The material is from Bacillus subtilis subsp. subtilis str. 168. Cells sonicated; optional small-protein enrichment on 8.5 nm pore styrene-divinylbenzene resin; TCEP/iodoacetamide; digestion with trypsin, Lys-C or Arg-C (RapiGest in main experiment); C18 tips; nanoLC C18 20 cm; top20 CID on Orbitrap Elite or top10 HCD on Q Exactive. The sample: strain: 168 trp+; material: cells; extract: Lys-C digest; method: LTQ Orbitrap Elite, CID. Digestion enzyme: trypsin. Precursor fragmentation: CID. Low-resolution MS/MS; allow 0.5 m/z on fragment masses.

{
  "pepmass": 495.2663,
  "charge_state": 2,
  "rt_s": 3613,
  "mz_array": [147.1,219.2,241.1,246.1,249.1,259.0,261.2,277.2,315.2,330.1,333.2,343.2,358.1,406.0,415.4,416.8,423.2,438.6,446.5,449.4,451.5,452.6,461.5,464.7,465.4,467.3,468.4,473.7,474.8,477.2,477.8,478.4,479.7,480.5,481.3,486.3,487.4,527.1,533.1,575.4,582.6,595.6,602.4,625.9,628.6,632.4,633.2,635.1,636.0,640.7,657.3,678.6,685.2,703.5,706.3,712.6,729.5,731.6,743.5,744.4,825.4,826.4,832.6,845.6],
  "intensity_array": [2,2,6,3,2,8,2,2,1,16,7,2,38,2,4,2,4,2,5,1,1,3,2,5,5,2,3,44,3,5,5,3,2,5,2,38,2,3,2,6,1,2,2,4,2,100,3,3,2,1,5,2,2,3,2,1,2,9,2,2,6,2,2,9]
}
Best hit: (carb)-TNVGELSVK (probable)
Modifications: carbamylation on the N-terminus
Calculated mass: 988.5189 Da
Bonds covered: 7 of 8
Source protein: Lysine--tRNA ligase (lysS, P37477)
Organism: Bacillus subtilis
Stretches of unproven order: V8-K9
Fragment annotation:
b2-18: 241.1
y2: 246.1
b2: 259.0
a3: 330.1
y3: 333.2
b3: 358.1
b4: 415.4
y4: 446.5
precursor-18(2+): 486.3
y5: 575.4
y6: 632.4
y6 iso1: 633.2
b6: 657.3
y7: 731.6
b7: 744.4
b8-18: 825.4
y8: 845.6